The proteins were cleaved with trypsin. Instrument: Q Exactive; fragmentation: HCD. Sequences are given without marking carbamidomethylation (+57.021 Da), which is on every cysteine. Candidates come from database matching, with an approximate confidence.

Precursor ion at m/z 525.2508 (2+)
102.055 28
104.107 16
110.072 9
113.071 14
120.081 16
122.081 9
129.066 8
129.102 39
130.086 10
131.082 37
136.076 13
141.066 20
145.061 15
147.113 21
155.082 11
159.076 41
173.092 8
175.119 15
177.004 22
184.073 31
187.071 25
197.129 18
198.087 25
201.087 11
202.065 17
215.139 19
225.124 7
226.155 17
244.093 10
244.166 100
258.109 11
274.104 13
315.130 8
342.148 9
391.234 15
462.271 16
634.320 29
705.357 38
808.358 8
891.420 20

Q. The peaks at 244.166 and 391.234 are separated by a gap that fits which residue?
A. Here the gap is 147.068, a match for phenylalanine (F) with its residue mass of 147.068.

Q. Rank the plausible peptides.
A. ASGEAGDAFPK
ID confidence: very high, 99%

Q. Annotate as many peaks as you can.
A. 147.113 = y1 +K | 244.166 = y2 +P | 391.234 = y3 +F | 462.271 = y4 +A | 634.320 = y6 +GD | 705.357 = y7 +A | 891.420 = y9 +GE | 159.076 = b2 +AS | 129.102 = y1-H2O | 130.086 = y1-NH3 | 226.155 = y2-H2O | 141.066 = b2-H2O | 198.087 = b3-H2O | 131.082 = a2 | 129.066 = internal AG | 145.061 = internal SG | 173.092 = internal EA-CO | 187.071 = internal GE | 201.087 = internal EA | 244.093 = internal AGD | 258.109 = internal GEA | 274.104 = internal SGE | 315.130 = internal GEAG | 102.055 = imm E | 120.081 = imm F

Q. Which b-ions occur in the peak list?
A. b2.

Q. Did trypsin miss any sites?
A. It has none.

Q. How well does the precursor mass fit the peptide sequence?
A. Against the calculated m/z of 525.2485, the error is +4.3 ppm.

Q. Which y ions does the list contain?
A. y1, y2, y3, y4, y6, y7 and y9.